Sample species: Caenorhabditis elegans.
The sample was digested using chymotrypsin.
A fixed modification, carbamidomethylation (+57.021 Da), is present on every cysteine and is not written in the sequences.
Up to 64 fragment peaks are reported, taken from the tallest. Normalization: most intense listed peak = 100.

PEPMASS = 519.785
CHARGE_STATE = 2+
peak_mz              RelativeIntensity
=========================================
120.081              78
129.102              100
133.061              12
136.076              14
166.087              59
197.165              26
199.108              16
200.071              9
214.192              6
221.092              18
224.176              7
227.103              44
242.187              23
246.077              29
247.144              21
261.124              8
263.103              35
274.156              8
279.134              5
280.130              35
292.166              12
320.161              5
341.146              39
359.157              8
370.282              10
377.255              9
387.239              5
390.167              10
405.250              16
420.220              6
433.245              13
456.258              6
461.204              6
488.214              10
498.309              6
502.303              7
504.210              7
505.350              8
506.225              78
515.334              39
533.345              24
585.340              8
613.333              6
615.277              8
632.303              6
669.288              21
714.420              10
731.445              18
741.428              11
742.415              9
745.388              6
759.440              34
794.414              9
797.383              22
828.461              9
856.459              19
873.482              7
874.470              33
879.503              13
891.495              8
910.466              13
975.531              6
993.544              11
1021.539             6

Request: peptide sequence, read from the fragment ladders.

Precursor: m/z 519.785; charge: 2+; neutral mass: 1037.555 Da.

y ladder as read from the C-terminus, with water plus a proton (19.018) as the base:
y1 166.087: +147.069 = F
y2 280.130: +114.043 = N
y4 506.225: +226.095 = a gap that fits E + P (order open)
y5 669.288: +163.063 = Y
y6 797.383: +128.095 = K
y7 910.466: +113.083 = L/I
From the final y ion to the whole peptide (MH+): 128.10 = K

b ions: N-terminus first, starting mass one proton (1.007):
b2 242.187: +241.180 = a gap that fits K + L/I (order open)
b3 370.282: +128.095 = K
b4 533.345: +163.063 = Y
b6 759.440: +226.095 = a gap that fits E + P (order open)
b7 873.482: +114.042 = N
Gap between the last b ion and the whole peptide (MH+, less water): 147.07 = F

What the steps support is KLKY[226.095]NF; they leave the rest open. Leu and Ile weigh the same, so both are written L.

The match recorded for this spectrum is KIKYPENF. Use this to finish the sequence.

PE weighs 226.095, for the gap of 226.095.
Calculated mass 1037.555 Da; observed 1037.555 Da.

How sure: confident, 99%
Marked peaks: y1 +F = 166.087; y2 +N = 280.130; y4 +PE = 506.225; y5 +Y = 669.288; y6 +K = 797.383; y7 +I = 910.466; b2 +KI = 242.187; b3 +K = 370.282; b4 +Y = 533.345; b6 +PE = 759.440; b7 +N = 873.482; y2-NH3 = 263.103; y4-H2O = 488.214; b2-H2O = 224.176; b4-H2O = 515.334; b6-H2O = 741.428; b6-NH3 = 742.415; b7-NH3 = 856.459; a2 = 214.192; a4 = 505.350; a6 = 731.445; internal PE-CO = 199.108; internal PE = 227.103; internal YP = 261.124; internal KY = 292.166; internal PEN = 341.146; internal YPE = 390.167; internal IKY = 405.250; internal IKYP = 502.303; internal YPEN = 504.210; F immonium = 120.081; Y immonium = 136.076